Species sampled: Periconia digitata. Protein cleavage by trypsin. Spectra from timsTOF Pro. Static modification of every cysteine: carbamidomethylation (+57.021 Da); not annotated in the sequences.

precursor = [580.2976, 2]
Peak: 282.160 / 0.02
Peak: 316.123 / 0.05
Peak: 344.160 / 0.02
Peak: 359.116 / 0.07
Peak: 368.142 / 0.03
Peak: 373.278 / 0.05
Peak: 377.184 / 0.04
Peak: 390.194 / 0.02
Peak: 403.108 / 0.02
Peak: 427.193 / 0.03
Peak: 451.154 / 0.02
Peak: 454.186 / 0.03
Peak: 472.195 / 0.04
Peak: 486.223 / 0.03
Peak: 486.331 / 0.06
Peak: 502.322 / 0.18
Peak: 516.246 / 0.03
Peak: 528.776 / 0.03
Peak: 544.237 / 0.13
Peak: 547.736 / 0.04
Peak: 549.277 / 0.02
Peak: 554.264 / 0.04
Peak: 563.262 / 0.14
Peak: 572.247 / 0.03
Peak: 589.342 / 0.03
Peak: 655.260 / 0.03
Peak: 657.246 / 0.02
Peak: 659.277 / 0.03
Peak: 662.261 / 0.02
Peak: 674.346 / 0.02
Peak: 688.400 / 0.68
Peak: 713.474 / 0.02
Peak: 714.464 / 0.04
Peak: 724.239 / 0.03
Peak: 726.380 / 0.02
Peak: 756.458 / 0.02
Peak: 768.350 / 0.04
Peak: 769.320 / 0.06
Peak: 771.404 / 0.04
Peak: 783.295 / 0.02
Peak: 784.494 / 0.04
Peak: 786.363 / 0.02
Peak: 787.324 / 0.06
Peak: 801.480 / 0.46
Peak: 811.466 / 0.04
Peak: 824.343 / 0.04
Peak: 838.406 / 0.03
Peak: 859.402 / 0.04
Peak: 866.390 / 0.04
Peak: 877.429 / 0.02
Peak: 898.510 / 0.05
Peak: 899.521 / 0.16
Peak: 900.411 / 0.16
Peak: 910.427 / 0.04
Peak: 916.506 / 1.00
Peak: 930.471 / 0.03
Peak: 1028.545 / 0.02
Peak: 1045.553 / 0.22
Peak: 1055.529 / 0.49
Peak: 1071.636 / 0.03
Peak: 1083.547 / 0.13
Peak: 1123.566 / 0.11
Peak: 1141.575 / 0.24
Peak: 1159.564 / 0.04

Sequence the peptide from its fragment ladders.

The precursor sits at m/z 580.2976 with charge 2+, so the neutral mass is 1158.581 Da.

y ladder from the C-terminus, baseline water + proton = 19.018:
y 373.278: +354.260 = a gap that this step does not resolve
y 502.322: +129.044 = E
y 688.400: +186.078 = W
y 801.480: +113.080 = L/I
y 916.506: +115.026 = D
y 1045.553: +129.047 = E
What remains between the final y ion and the whole peptide (MH+)? 114.03 = N

b ladder, read from the N-terminal end, beginning with a proton (1.007):
b 359.116: +358.109 = a gap that this step does not resolve
b 472.195: +113.079 = L/I
b 787.324: +315.129 = possibly E + W
b 900.411: +113.087 = L/I
Last b ion to MH+ minus water: 241.17 = possibly K + L/I

Sequence with mass gaps: NEDLWEL{241.17}. Leu and Ile weigh the same, so both are written L.

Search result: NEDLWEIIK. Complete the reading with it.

- IK: calculated 241.179, observed 241.17
Total: 1158.592 Da calculated, 1158.581 Da from the precursor.

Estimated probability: 99%
Annotation: 373.28 (y3) | 502.32 (y4) | 688.40 (y5) | 801.48 (y6) | 916.51 (y7) | 1045.55 (y8) | 359.12 (b3) | 472.20 (b4) | 787.32 (b6) | 900.41 (b7) | 898.51 (y7-H2O) | 454.19 (b4-H2O) | 769.32 (b6-H2O) | 544.24 (internal EDLW)